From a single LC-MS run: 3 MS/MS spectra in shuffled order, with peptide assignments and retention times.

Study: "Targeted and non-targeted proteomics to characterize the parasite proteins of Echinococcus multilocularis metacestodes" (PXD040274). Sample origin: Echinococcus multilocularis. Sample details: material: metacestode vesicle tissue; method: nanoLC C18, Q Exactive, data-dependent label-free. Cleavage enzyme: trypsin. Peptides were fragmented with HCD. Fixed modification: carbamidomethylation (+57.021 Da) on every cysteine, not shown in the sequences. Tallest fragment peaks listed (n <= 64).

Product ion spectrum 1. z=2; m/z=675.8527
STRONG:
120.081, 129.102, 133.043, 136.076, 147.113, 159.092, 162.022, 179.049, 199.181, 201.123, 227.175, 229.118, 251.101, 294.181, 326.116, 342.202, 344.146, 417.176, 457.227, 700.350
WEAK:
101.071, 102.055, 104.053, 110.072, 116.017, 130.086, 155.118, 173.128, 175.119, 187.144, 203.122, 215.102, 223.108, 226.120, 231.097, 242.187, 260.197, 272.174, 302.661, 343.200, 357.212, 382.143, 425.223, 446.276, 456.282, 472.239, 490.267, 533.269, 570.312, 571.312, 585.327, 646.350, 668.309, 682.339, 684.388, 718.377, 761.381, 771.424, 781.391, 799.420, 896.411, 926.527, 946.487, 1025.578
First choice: LLDLDLKDVFC (high)
Identified fragments: 120.081 Imm-F | 133.043 Imm-C(cam) | 179.049 y1 | 199.181 a2 | 227.175 b2 | 326.116 y2 | 342.202 b3 | 343.200 int. KDV | 344.146 int. DLD | 357.212 int. DLK | 456.282 int. LKDV | 457.227 int. LDLD | 472.239 int. DLKD | 490.267 int. KDVF | 570.312 b5 | 668.309 y5 | 781.391 y6 | 896.411 y7 | 926.527 b8 | 1025.578 b9
Retention time: 45.2 min

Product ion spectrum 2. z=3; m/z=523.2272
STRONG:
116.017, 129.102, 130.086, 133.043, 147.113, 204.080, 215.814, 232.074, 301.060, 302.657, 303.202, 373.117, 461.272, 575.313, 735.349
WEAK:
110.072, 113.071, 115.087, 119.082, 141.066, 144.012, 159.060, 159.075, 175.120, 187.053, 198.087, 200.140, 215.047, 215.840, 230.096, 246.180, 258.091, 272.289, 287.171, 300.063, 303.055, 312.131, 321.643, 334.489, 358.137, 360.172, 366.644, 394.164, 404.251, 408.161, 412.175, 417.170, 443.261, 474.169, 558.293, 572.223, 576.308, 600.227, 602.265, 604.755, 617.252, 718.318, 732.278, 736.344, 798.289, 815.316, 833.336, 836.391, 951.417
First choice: CAKPCDTCNGTGVK (high)
Identified fragments: 129.102 y1-H2O | 130.086 y1-NH3 | 133.043 a1 | 141.066 int. GT-H2O | 147.113 y1 | 159.075 int. GT | 200.140 int. AK | 204.080 a2 | 230.096 int. PC-CO | 232.074 b2 | 246.180 y2 | 258.091 int. PC | 303.202 y3 | 360.172 b3 | 366.644 b6++ | 373.117 int. PCD | 404.251 y4 | 408.161 b7-H2O++ | 417.170 b7++ | 443.261 y5-H2O | 461.272 y5 | 474.169 int. PCDT | 558.293 y6-NH3 | 575.313 y6 | 600.227 b5-NH3 | 604.755 y11++ | 617.252 b5 | 718.318 y7-NH3 | 732.278 b6 | 735.349 y7 | 815.316 b7-H2O | 833.336 b7 | 836.391 y8 | 951.417 y9
Retention time: 13.4 min

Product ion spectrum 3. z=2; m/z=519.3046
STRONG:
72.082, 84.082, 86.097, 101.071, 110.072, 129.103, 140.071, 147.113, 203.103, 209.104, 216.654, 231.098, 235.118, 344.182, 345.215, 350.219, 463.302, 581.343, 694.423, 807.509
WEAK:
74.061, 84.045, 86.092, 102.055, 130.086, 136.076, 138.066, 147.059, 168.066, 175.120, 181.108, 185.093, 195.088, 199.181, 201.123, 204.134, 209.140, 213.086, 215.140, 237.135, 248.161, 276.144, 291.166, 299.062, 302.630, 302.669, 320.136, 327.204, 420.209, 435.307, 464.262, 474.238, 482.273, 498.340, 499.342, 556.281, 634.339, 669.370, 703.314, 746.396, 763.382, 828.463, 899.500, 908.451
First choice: TELIVHPTK (high)
Identified fragments: 72.082 Imm-V | 74.061 a1 | 84.045 Imm-E-H2O | 84.082 Imm-K-NH3 | 86.097 Imm-L/I | 102.055 Imm-E | 110.072 Imm-H | 129.103 y1-H2O | 130.086 y1-NH3 | 147.113 y1 | 203.103 a2 | 209.140 int. VH-CO | 213.086 b2-H2O | 231.098 b2 | 235.118 int. HP | 237.135 int. VH | 248.161 y2 | 327.204 y3-H2O | 344.182 b3 | 345.215 y3 | 350.219 int. IVH | 463.302 int. LIVH | 464.262 y4-H2O | 482.273 y4 | 581.343 y5 | 694.423 y6 | 807.509 y7
Retention time: 18.0 min